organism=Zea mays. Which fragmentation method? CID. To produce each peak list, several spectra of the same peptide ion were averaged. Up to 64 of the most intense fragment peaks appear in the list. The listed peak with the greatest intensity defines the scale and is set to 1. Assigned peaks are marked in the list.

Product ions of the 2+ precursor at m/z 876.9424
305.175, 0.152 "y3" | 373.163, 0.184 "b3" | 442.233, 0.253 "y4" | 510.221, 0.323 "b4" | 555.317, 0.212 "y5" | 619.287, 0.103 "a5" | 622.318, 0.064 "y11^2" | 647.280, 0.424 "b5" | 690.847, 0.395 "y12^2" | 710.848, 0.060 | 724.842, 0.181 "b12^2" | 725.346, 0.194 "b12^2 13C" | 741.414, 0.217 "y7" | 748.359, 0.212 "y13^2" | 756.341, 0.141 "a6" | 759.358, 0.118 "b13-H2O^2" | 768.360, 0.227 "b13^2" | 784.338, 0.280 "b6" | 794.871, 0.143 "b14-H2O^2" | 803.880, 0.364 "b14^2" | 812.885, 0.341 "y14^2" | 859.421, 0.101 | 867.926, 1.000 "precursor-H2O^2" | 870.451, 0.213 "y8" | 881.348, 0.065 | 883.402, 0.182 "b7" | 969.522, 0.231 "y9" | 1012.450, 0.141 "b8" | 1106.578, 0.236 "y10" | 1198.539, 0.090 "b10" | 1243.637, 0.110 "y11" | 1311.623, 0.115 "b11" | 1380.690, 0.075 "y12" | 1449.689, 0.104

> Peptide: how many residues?
15 residues long.

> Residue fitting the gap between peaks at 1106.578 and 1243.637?
Gap: 137.059 | Match: histidine (H) | Residue mass: 137.059

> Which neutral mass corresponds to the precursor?
Taking the proton mass 1.00728 off the m/z and then multiplying by 2 gives 1751.870 Da.

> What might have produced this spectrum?
KEDHHHVESVLHSAK
Estimated confidence: high

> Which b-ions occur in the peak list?
b3, b4, b5, b6, b7, b8, b10, b11, b12, b13 and b14.

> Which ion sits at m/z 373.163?
The peak at m/z 373.163 is the ion b3, which here means the first 3 residues (KED), charge 1+.

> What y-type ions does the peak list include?
y3, y4, y5, y7, y8, y9, y10, y11, y12, y13 and y14.

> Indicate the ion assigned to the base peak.
For m/z 867.926, the assignment is precursor-H2O^2: the whole peptide after loss of water.